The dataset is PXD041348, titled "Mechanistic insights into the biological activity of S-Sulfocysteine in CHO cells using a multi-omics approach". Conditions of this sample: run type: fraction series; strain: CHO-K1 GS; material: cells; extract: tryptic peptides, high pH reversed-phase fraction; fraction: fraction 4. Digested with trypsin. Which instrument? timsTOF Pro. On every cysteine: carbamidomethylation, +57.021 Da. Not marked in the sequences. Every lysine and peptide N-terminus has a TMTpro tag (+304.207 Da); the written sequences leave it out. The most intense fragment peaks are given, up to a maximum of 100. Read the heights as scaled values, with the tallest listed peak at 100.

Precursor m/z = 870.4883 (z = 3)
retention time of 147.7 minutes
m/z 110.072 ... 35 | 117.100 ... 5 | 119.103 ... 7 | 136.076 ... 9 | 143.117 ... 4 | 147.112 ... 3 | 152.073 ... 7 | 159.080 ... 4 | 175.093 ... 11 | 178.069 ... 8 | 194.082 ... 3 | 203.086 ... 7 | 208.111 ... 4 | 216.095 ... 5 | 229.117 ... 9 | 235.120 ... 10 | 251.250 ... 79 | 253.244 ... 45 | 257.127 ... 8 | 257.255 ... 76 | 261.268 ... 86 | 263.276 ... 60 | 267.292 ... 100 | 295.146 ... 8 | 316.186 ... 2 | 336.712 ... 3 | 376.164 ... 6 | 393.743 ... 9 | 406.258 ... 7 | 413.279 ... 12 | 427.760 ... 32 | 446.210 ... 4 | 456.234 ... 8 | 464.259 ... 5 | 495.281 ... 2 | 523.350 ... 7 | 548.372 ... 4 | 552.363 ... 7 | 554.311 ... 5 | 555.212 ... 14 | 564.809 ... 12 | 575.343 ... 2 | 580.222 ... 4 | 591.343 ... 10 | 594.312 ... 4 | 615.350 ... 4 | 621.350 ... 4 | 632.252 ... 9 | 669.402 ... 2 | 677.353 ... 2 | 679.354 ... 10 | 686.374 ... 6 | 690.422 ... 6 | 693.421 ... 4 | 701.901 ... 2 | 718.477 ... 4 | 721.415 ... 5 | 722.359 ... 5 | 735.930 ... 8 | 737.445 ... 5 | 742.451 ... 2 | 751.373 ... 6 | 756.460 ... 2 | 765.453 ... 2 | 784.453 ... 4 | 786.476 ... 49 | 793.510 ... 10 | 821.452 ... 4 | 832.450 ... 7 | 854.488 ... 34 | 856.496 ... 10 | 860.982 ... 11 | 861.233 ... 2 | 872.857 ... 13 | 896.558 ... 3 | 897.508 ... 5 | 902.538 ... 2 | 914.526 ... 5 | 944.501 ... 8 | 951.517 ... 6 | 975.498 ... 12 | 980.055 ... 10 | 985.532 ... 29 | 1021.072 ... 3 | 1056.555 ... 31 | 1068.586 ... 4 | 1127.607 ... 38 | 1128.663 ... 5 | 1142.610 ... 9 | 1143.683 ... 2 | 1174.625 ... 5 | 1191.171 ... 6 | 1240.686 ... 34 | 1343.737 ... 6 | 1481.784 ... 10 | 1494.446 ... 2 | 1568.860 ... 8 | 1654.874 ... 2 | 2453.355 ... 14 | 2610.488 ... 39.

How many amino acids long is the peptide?
Residues: 18.

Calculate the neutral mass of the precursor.
2608.443 Da = 3 × (m/z − 1.00728).

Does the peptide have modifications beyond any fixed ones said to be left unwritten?
No modifications to list.

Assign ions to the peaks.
{"552.363": "y2+ +TK", "786.476": "y4+ +PH", "393.743": "y4++", "914.526": "y5+ +Q", "1021.072": "y16++", "406.258": "b1+ +T", "854.488": "b5+", "985.532": "b6+ +M", "1056.555": "b7+ +A", "1127.607": "b8+ +A", "1240.686": "b9+ +L", "897.508": "y5-NH3+", "765.453": "b4-H2O+", "110.072": "immonium H", "136.076": "immonium Y"}

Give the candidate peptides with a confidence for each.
{"TYTLAMAALEVVQQPHTK": 0.99}

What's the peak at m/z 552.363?
m/z 552.363 corresponds to y2+, i.e. the last 2 residues (TK), charge 1+.

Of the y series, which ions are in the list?
y2, y4, y5 and y16.

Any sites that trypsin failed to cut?
No.

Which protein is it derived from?
3'-5' exoribonuclease HELZ2 (Helz2, A0A9J7G412), residues 797 to 814; it is shared, with other genes numbering 3.